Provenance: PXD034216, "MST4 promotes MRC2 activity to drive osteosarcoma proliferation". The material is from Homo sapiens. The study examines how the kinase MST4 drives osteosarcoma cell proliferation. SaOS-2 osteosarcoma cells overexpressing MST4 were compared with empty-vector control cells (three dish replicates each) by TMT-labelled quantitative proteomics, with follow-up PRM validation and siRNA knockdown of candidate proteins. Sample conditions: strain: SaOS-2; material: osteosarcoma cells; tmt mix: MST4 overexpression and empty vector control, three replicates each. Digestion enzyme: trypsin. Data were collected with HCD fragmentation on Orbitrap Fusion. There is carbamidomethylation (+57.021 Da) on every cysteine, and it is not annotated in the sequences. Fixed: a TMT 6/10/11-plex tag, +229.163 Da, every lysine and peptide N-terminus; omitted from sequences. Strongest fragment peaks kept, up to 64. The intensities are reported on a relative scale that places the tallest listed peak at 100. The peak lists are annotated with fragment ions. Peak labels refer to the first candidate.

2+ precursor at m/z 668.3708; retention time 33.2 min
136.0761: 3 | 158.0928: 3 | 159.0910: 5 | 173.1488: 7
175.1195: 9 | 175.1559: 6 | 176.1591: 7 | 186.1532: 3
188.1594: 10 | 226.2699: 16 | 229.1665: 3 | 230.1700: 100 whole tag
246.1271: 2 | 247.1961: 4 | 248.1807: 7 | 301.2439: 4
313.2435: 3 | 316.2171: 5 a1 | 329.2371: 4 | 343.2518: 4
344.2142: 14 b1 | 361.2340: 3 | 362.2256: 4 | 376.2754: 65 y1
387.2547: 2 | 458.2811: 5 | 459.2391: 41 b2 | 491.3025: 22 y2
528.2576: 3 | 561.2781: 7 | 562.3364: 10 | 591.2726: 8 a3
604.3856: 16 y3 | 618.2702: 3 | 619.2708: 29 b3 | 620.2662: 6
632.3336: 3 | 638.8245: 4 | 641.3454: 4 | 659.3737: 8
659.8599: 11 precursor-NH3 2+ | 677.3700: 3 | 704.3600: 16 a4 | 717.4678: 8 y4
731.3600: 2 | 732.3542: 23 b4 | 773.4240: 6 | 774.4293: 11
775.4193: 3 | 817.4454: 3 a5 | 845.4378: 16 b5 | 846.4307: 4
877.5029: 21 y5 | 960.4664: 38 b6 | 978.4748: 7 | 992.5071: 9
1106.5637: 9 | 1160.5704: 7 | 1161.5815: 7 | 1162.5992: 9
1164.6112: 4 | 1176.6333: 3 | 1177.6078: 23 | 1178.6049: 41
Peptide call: NDCIIDK
Match probability: 99%
Monoisotopic mass: 1334.7270 Da | Mass error: +0.0 ppm | Cleavages seen: 6 of 6 | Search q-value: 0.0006 | Measured neutral mass: 1334.727 Da